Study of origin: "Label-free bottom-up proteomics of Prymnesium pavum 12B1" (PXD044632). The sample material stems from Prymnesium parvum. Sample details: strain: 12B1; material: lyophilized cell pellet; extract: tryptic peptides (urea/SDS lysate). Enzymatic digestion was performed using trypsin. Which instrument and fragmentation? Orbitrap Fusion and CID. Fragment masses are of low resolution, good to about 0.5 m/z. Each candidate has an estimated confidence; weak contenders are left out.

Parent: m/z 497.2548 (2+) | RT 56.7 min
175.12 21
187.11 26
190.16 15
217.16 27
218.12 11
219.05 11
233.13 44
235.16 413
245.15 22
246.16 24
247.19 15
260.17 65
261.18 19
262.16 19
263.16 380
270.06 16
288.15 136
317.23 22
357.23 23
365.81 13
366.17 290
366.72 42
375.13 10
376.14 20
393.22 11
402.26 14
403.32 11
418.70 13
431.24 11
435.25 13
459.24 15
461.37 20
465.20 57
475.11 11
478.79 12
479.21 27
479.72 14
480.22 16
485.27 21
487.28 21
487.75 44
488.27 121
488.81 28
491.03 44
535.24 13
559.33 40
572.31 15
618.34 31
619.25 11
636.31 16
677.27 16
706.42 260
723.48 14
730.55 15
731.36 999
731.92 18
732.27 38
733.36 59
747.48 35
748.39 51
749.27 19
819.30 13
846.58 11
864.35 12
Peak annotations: {"y6": 731.36, "a2": 235.16, "b2": 263.16, "y6 2+": 366.17}
First choice: YVPQLMDK [0.90]
Mods: none
Chemical formula: C45H72N10O13S
Explained intensity: 53%
Cleavages seen: 1 of 7
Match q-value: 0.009
Source protein: Uncharacterized protein (AB1Y20_021734, A0AB34JN27)
Position in protein: 309-316
Protein's organism: Prymnesium parvum
Order not fixed by the main ion series: Y1-V2, P3-K8